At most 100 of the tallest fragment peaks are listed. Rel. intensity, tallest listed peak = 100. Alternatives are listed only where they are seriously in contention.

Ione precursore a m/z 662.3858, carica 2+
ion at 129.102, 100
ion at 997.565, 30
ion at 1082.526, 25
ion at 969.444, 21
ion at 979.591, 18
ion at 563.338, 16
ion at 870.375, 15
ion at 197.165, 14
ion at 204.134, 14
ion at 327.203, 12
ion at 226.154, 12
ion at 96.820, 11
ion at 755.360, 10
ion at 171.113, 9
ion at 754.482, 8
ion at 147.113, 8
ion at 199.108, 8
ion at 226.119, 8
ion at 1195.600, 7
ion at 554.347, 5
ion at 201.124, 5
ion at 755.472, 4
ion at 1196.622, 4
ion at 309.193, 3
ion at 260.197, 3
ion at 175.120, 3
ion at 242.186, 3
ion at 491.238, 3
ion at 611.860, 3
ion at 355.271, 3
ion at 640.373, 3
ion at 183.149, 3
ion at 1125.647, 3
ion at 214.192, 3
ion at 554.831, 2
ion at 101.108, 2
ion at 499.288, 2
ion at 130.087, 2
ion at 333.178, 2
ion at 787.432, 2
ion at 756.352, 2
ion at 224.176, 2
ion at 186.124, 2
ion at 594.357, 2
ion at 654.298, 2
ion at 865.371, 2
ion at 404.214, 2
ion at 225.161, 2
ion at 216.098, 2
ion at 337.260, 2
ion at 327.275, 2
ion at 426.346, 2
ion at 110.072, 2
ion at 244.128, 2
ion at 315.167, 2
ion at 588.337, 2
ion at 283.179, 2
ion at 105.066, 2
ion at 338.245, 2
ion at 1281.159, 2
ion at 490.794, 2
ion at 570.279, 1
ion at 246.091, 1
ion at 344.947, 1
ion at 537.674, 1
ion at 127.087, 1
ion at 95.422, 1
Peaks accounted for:
y_1 +K	147.113
y_2 +G	204.134
y_3 +E	333.178
y_4 +A	404.214
y_6 +AL	588.337
y_8 +AQ	787.432
y_10 +PI	997.565
y_10++	499.288
y_11++ +K	563.338
y_12++ +P	611.860
b_2 +TP	199.108
b_3 +K	327.203
y_1-H2O	129.102
y_1-NH3	130.087
y_2-H2O	186.124
y_3-H2O	315.167
b_3-H2O	309.193
a_2	171.113
imm. K	101.108
Peptide matches:
* TPKPIAQALAEGK | near certain
Formula: C59H102N16O18
Error: +0.9 ppm
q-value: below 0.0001
From protein: DNA-binding protein StpA (stpA, P0ACG2)
Species: Escherichia coli
Order not fixed by the main ion series: P4-I5, A6-Q7, A8-L9
Apparently also in the isolation window: KIIVDTYGGMAR, 2+, precursor 662.36. Ions: y_1 175.120, b_2 242.186, b_3 355.271, y_5 491.238, y_8 870.375, y_9 969.444, y_10 1082.526

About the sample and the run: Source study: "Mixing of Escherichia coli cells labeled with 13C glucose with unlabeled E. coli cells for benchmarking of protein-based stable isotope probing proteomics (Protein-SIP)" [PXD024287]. This sample is of Escherichia coli origin. Conditions of this sample: strain: K-12; material: cell pellet; medium: M9 minimal medium with glucose. The peptides result from digestion with trypsin. Fragment spectra were generated by HCD and measured on Q Exactive Plus.